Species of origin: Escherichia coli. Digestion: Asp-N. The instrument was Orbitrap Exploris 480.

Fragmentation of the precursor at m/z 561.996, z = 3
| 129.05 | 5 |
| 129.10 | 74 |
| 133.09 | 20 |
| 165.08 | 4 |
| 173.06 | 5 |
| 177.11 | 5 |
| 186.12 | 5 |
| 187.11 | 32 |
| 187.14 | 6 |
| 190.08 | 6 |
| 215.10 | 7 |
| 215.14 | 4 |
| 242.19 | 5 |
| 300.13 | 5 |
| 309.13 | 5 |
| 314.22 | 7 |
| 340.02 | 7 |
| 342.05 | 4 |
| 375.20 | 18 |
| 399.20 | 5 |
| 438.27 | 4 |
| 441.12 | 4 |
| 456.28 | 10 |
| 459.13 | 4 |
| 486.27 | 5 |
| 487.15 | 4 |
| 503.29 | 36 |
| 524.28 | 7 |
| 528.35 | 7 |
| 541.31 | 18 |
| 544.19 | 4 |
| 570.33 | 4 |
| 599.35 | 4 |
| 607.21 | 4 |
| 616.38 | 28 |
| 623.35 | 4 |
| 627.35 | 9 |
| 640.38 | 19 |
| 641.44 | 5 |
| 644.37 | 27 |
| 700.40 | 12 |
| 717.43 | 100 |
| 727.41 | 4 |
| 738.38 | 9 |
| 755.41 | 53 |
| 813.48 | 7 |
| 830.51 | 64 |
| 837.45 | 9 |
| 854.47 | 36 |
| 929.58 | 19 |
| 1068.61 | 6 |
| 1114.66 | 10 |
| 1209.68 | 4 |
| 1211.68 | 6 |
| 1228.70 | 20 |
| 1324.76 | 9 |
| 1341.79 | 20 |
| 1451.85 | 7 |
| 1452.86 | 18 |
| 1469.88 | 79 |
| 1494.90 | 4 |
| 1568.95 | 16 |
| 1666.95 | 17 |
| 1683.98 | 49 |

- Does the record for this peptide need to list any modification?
  Negative.

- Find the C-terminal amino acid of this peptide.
  Glycine (G)

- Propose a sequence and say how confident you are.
  DVKINGQVITIKGKNG
Posterior probability: 99%

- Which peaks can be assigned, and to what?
  - y7, 717.43
- y14, 1469.88
- y8, 830.51
- b7, 755.41
- prec, 1683.98
- y5, 503.29
- b8, 854.47
- a2, 187.11
- y6, 616.38
- y13, 1341.79
- y12, 1228.70
- y9, 929.58
- y14-NH3, 1452.86
- y4, 375.20
- y15, 1568.95
- y7-NH3, 700.40
- b4, 456.28
- y11, 1114.66
- b7-NH3, 738.38
- b6, 627.35
- y13-NH3, 1324.76
- b8-NH3, 837.45
- b2, 215.10
- internal KGK, 314.22
- y8-NH3, 813.48
- b10, 1068.61
- internal IT-CO, 187.14
- y2, 190.08
- y12-NH3, 1211.68
- internal NGQV, 399.20
- internal NGQ, 300.13
- y5-NH3, 486.27
- internal KI, 242.19
- y2-NH3, 173.06
- internal KG, 186.12
- b5, 570.33
- internal IT, 215.14
- b14, 1494.90
- b4-H2O, 438.27
- a7, 727.41
- y6-NH3, 599.35